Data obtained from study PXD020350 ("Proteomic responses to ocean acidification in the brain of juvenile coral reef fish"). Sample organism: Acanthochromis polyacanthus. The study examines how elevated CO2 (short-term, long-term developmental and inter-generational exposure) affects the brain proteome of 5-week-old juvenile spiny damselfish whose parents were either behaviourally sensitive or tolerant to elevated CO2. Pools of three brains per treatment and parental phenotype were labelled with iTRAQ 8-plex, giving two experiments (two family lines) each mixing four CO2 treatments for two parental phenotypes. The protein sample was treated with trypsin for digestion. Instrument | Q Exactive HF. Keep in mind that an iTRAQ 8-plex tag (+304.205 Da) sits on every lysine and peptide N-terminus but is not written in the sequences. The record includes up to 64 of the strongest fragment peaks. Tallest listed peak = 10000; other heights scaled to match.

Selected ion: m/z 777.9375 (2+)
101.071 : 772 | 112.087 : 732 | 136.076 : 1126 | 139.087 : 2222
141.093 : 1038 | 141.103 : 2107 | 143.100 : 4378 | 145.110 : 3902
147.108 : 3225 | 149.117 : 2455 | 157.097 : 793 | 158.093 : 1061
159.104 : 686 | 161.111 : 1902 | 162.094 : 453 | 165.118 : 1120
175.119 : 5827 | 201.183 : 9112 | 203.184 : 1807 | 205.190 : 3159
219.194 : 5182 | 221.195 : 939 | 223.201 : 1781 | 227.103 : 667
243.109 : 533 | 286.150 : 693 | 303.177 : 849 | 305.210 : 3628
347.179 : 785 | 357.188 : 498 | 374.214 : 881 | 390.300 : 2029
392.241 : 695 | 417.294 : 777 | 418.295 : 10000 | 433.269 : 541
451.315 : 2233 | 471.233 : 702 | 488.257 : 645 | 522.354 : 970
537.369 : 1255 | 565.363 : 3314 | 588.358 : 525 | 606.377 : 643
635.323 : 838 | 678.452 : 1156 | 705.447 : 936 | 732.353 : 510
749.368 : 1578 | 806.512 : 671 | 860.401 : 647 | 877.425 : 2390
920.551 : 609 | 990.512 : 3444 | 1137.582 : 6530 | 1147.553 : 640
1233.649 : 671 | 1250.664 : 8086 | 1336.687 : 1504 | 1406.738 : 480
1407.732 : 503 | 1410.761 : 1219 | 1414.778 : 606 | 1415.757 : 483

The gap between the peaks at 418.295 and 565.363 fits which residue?
A residue mass of 147.068, that of phenylalanine (F), matches the observed gap of 147.068.

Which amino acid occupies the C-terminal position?
Arginine (R).

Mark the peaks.
175.119 -> y(1) +R; 303.177 -> y(3) +GA; 374.214 -> y(4) +A; 488.257 -> y(5) +N; 635.323 -> y(6) +F; 749.368 -> y(7) +N; 877.425 -> y(8) +Q; 990.512 -> y(9) +L; 1137.582 -> y(10) +F; 418.295 -> b(1) +L; 565.363 -> b(2) +F; 678.452 -> b(3) +L; 806.512 -> b(4) +Q; 920.551 -> b(5) +N; 158.093 -> y(1)-NH3; 286.150 -> y(3)-NH3; 357.188 -> y(4)-NH3; 471.233 -> y(5)-NH3; 860.401 -> y(8)-NH3; 390.300 -> a(1); 537.369 -> a(2); 243.109 -> int(NAG); 101.071 -> immonium Q; 112.087 -> immonium R-NH3; 305.210 -> intact tag

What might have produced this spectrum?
{"LFLQNFNAGAR": "99%"}

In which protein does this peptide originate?
Parvalbumin (A0A3Q1G135), residues 66 to 76.

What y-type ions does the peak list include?
y1, y3, y4, y5, y6, y7, y8, y9 and y10.